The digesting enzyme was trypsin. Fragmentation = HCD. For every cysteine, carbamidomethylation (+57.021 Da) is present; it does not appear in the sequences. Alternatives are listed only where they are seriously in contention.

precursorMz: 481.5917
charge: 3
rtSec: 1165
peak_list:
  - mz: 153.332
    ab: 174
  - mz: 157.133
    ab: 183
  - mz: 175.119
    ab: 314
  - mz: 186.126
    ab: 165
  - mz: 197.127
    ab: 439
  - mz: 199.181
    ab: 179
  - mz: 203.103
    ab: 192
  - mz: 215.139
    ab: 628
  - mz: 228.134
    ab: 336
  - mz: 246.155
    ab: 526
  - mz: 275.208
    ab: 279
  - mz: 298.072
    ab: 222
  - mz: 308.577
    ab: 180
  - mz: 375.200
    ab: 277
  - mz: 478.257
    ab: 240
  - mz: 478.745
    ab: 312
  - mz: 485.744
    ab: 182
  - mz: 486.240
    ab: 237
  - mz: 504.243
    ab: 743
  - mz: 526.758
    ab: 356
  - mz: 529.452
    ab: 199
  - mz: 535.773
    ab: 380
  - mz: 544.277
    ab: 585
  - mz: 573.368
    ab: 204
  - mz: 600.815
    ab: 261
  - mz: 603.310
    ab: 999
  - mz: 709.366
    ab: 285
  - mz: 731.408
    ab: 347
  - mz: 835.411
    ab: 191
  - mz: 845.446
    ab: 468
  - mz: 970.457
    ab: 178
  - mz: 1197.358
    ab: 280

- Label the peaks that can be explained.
  - y1, 175.119
- y2, 246.155
- y3, 375.200
- y4, 504.243
- y5, 603.310
- y6, 731.408
- y7, 845.446
- y9^2, 544.277
- y10^2, 600.815
- y8-H2O^2, 478.257
- y8-NH3^2, 478.745
- a2, 215.139
- internal IN, 228.134

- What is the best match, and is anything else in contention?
  ELINQNKVEEAR
Reliability: secure, 99%

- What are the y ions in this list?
  y1, y2, y3, y4, y5, y6, y7, y9 and y10.

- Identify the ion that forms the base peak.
  You are looking at y5 at m/z 603.310, which corresponds to the last 5 residues (VEEAR), charge 1+.

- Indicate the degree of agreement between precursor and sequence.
  Theory gives m/z 481.5914; the error is then +0.5 ppm.